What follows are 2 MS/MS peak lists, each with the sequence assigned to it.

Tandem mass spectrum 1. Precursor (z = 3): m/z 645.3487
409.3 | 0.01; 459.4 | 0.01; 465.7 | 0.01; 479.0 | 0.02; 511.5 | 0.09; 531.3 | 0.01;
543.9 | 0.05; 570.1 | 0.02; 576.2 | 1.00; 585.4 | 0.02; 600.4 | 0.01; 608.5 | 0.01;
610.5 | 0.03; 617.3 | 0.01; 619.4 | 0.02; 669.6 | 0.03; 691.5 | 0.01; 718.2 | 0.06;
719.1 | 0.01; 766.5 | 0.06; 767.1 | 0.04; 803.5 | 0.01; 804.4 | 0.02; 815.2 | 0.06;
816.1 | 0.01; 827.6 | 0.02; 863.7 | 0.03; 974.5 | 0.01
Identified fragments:
  669.6 y(13)++
  718.2 y(14)++ +P
  766.5 y(15)++ +P
  511.5 y(15)+++
  815.2 y(16)++ +P
  543.9 y(16)+++
  863.7 y(17)++ +P
  576.2 y(17)+++
Ranked matches:
#1 [-17.0265]-QPPPPPPPPHLSLHPSAGK | probable, 90%
Intensity explained: 80% | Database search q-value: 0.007 | Order not shown by the fragments: Q1-P2, P7-K19

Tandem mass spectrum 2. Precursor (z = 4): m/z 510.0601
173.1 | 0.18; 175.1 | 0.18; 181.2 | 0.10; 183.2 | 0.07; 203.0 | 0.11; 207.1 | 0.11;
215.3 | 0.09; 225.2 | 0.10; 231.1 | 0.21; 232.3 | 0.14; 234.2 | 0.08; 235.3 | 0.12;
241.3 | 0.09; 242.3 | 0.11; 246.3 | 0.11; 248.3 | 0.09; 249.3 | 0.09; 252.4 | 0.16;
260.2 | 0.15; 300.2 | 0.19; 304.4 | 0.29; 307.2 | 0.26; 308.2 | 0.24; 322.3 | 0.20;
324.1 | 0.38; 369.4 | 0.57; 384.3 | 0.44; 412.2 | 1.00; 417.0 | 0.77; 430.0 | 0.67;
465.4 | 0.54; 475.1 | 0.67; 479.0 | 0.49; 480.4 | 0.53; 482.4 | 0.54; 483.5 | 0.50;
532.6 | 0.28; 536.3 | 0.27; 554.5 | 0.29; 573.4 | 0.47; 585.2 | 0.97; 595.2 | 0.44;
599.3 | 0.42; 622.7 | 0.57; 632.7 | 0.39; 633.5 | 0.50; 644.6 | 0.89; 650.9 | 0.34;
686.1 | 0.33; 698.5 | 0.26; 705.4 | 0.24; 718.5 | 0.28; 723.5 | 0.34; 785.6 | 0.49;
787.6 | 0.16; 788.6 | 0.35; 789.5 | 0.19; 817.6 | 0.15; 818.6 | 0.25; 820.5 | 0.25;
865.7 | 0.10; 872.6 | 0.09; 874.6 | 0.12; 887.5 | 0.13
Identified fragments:
  175.1 y(1) +R
  252.4 y(4)++ +SLK
  573.4 y(10)++
  412.2 b(5)
  554.5 b(12)++
  718.5 b(8)-H2O
Ranked matches:
#1 VGVVGLPNVGKSSLINSLKR | probable, 90%
Intensity explained: 12% | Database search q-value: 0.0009 | Order not shown by the fragments: V1-G5, L6-G10, K11-S12, S13-N16, S17-K19

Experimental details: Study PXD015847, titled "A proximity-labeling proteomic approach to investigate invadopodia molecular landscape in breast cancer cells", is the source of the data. Origin (species): Homo sapiens. Protein digestion was performed with trypsin. Note that the instrument was LTQ Orbitrap Velos. Fragment m/z values are accurate only to about 0.5.